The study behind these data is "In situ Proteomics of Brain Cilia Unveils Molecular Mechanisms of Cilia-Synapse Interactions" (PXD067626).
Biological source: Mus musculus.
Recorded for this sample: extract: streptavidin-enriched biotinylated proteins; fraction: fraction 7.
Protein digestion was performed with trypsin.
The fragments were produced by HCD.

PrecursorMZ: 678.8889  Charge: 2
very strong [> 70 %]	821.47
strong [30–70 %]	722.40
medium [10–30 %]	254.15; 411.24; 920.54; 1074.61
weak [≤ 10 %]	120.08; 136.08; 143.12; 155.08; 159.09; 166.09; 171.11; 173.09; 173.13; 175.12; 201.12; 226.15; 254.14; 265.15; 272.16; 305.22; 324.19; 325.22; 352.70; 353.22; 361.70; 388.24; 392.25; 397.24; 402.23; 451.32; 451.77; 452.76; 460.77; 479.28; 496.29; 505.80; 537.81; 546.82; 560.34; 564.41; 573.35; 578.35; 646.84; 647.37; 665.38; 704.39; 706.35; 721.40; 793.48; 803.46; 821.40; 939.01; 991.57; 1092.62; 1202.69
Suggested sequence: (+304.21)-SSVSGVVATVF
Confidence: 0.99
Alternatives: none found
Chemical formula: C55[13C]7H102N12[15N]2O19 | Mass error: +0.8 ppm | Share of listed intensity explained: 77% | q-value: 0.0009 | Source protein: NADH dehydrogenase [ubiquinone] 1 alpha subcomplex subunit 9, mitochondrial (Ndufa9, Q9DC69) | Organism: Mus musculus
Assignments: b6 = 821.47, b5 = 722.40, internal VAT-H2O = 254.15, b9-H2O = 1074.61, b7 = 920.54, b3 = 578.35, a6 = 793.48, b8 = 991.57, internal TV-CO = 173.13, b4 = 665.38, y2 = 265.15, b2 = 479.28, internal TV = 201.12, b5-H2O = 704.39, internal VA = 171.11, internal AT-H2O = 155.08, b9 = 1092.62, Imm-F = 120.08, internal AT = 173.09, internal VA-CO = 143.12, b3-H2O = 560.34, internal VAT = 272.16, b4-H2O = 647.37, y1 = 166.09, b1 = 392.25, b6-H2O = 803.46, whole tag = 305.22